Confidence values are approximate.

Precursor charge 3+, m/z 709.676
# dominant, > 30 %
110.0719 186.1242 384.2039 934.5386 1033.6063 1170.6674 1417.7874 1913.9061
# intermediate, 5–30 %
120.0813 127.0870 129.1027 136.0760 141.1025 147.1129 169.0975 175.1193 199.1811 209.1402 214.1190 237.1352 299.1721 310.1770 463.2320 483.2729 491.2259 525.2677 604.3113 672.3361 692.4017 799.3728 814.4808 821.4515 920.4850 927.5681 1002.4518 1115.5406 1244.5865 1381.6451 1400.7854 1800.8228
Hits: {"NVLNAAYHELSNEFSQYK": "99%"}
Formula: C95H139N25O31
Intensity explained: 44%
Protein match: leucine--tRNA ligase (Tb11.02.1210, Q386D9)
Protein positions: 829-846
Measured neutral mass: 2126.006 Da
Fragment annotation: y1 +K 147.1129; y2 +Y 310.1770; y4 +SQ 525.2677; y5 +F 672.3361; y8 +SNE 1002.4518; y9 +L 1115.5406; y10 +E 1244.5865; y11 +H 1381.6451; y15 1800.8228; y16 +L 1913.9061; b2 +NV 214.1190; y1-H2O 129.1027; y13-H2O^2+ 799.3728; a2 186.1242; internal LNA 299.1721; immonium H 110.0719; immonium F 120.0813; immonium Y 136.0760

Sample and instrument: Organism: Trypanosoma brucei. The sample: material: cells; time: bloodstream form. Digestion: trypsin. Spectra from Q Exactive. Fragments with a clear isotope pattern were recalculated as singly charged ions.